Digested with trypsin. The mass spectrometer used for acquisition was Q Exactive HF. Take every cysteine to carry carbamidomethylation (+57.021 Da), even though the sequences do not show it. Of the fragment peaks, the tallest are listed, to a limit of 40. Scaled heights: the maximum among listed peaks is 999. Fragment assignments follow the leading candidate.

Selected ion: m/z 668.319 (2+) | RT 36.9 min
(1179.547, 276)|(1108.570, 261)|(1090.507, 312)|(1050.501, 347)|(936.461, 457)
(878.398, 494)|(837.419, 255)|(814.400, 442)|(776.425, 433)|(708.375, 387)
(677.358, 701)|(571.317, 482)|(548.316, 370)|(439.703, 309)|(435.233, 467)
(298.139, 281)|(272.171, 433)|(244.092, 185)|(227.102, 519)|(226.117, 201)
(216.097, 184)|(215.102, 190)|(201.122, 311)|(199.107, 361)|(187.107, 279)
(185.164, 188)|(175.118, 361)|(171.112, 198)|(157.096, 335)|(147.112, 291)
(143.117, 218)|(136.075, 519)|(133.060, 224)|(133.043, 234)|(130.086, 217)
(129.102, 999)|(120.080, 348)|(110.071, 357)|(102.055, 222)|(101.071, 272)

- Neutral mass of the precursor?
  Multiplying (m/z − 1.00728) by 2 gives a neutral mass of 1334.623 Da.

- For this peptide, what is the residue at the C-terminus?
  Arginine (R)

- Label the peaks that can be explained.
  175.118 is y1 +R, 272.171 is y2 +P, 435.233 is y3 +Y, 548.316 is y4 +I, 677.358 is y5 +E, 776.425 is y6 +V, 936.461 is y7 +C, 1050.501 is y8 +N, 1179.547 is y9 +E, 157.096 is b2 +GV, 129.102 is a2, 216.097 is internal EN-CO, 244.092 is internal EN, 102.055 is imm E, 133.043 is imm C(cam), 136.075 is imm Y

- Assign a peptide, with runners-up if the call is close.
  GVENCVEIYPR
Confidence in the match: confident
Not ruled out: -